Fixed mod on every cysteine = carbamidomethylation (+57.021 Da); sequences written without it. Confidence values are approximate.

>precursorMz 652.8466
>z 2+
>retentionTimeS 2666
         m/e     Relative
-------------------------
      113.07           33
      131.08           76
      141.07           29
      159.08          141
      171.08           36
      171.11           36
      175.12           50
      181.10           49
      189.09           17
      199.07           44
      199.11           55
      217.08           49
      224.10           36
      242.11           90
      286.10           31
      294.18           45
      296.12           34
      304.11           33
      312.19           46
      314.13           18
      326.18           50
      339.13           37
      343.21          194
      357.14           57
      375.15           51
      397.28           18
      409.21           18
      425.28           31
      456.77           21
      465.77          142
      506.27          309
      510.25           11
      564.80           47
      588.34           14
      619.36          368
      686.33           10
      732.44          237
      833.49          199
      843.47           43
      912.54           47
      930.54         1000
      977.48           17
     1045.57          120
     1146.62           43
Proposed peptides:
- ASTDPTLLYPAR [99%]
Calculated monoisotopic mass: 1303.6772 Da
Error: +1.1 ppm
Explained intensity: 95%
Bonds covered: 9 of 11
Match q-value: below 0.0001
Protein match: Uncharacterized protein (SMACR_01511, A0A8S8ZJU7)
Species: Sordaria macrospora
Observed mass: 1303.679 Da
Cleavage: one end was not made by the enzyme
Stretches of unproven order: A1-S2, P10-A11
Identified fragments:
mz,ion
175.12,y1
343.21,y3
506.27,y4
619.36,y5
732.44,y6
833.49,y7
930.54,y8
465.77,y8++
1045.57,y9
1146.62,y10
159.08,b2
375.15,b4
686.33,b7
326.18,y3-NH3
912.54,y8-H2O
456.77,y8-H2O++
564.80,y10-H2O++
141.07,b2-H2O
242.11,b3-H2O
357.14,b4-H2O
131.08,a2
171.08,internal ST-H2O
171.11,internal PT-CO
181.10,internal PT-H2O
189.09,internal ST
199.07,internal TD-H2O
199.11,internal PT
217.08,internal TD
286.10,internal STD-H2O
294.18,internal PTL-H2O
296.12,internal TDP-H2O
304.11,internal STD
312.19,internal PTL
314.13,internal TDP
425.28,internal PTLL
588.34,internal PTLLY

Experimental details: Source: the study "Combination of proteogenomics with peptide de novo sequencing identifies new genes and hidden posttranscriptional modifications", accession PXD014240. In terms of species, the sample is from Sordaria macrospora. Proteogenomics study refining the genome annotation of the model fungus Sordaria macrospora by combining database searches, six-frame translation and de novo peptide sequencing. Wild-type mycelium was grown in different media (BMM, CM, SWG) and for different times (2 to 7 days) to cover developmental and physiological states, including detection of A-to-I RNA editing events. Recorded for this sample: strain: R19027 (wild type); genotype: wild type; genome: PRJNA391581; material: mycelium; time: 7 days; medium: BMM liquid medium; method: trypsin digestion, pH 8. The protein sample was treated with trypsin for digestion.